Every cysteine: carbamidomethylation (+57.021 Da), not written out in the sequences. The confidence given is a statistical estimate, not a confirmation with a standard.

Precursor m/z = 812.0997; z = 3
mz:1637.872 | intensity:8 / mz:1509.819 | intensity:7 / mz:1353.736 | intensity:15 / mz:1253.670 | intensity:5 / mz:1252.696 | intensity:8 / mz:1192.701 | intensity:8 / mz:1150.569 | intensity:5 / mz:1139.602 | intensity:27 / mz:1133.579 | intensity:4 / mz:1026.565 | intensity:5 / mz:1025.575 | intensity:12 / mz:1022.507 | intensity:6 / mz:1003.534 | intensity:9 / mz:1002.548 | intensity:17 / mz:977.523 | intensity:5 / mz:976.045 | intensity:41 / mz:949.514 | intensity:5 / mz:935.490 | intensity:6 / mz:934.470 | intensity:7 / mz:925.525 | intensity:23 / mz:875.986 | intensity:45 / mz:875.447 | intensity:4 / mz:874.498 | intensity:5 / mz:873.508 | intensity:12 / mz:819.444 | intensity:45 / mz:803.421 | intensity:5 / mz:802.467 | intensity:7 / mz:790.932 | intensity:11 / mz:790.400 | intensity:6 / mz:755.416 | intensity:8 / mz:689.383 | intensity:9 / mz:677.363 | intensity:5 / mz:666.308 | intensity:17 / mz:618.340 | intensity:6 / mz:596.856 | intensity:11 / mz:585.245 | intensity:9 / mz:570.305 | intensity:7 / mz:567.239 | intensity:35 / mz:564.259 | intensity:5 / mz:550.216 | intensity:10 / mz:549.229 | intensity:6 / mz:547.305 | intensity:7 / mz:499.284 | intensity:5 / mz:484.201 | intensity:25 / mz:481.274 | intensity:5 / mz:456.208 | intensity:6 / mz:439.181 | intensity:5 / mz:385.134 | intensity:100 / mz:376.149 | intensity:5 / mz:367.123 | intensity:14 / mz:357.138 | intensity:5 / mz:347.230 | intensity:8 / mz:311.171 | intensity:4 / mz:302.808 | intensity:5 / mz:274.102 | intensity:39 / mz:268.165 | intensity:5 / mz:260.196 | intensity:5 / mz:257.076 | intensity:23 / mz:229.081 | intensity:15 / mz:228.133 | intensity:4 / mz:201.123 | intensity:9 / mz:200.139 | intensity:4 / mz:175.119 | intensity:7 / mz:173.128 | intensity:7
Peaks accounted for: 260.196 -> y2 +LK | 347.230 -> y3 +S | 547.305 -> y5 +AE | 618.340 -> y6 +A | 689.383 -> y7 +A | 802.467 -> y8 +L | 873.508 -> y9 +A | 1002.548 -> y10 +E | 1139.602 -> y11 +H | 570.305 -> y11 2+ | 1252.696 -> y12 +L | 1353.736 -> y13 +T | 677.363 -> y13 2+ | 1509.819 -> y15 +GV | 755.416 -> y15 2+ | 790.932 -> y16 2+ +A | 1637.872 -> y17 +G | 819.444 -> y17 2+ | 875.986 -> y18 2+ +I | 925.525 -> y19 2+ +V | 976.045 -> y20 2+ +T | 1025.575 -> y21 2+ +V | 257.076 -> b2 +(+26.02)-DD | 385.134 -> b3 +Q | 484.201 -> b4 +V | 585.245 -> b5 +T | 367.123 -> b3-H2O | 567.239 -> b5-H2O | 666.308 -> b6-H2O | 935.490 -> b19-H2O 2+ | 229.081 -> a2 | 357.138 -> a3 | 456.208 -> a4 | 173.128 -> int(VT-CO) | 200.139 -> int(QV-CO) | 201.123 -> int(VT) | 228.133 -> int(QV)
Candidate: (+26.02)-DDQVTVIGAGVTLHEALAAAESLK
Chance of being right: 85%
Matched intensity: 76%
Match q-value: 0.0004
Source protein: Transketolase (Tkt, P40142)
Order taken from the database: D1-D2, G10-V11, A20-E21, L23-K24

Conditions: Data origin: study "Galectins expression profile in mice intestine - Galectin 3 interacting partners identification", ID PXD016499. The origin of the sample is Mus musculus. Recorded for this sample: strain: C57BL/6; material: jejunum enterocytes. The digest was prepared with trypsin. Ion dissociation was performed by HCD.